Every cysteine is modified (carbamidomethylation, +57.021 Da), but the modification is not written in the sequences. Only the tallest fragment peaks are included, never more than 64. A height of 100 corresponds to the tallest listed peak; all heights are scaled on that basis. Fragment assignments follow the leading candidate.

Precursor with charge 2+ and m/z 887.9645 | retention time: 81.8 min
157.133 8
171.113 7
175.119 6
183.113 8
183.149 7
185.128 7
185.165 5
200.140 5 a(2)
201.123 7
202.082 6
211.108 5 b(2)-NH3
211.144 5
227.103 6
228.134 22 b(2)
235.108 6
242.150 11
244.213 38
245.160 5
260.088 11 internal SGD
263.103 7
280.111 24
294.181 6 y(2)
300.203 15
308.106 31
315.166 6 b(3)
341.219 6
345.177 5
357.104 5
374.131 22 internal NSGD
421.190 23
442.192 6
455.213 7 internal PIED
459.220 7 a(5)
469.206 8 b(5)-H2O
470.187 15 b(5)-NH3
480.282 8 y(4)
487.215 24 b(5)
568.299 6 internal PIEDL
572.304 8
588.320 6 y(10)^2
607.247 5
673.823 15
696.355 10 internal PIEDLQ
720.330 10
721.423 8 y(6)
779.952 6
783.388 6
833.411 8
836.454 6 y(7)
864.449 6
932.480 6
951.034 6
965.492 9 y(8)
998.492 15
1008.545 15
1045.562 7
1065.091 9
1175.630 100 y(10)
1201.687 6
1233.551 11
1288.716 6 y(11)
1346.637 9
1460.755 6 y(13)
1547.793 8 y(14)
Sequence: INSGDIPIEDLQSVFK (confidence 0.99)
Chemical formula: C79H127N19O27
Matched intensity: 44%
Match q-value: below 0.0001
Measured neutral mass: 1773.914 Da

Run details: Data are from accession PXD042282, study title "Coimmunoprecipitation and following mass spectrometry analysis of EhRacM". The sample was prepared from Entamoeba histolytica HM-1:IMSS. Sample conditions: strain: HM-1:IMSS; material: trophozoites; genotype: empty vector (pEhEx-HA mock); treatment: DSP crosslinking; medium: BIS medium; extract: anti-HA co-immunoprecipitation eluate. enzyme=trypsin. Measured on Orbitrap Fusion Lumos.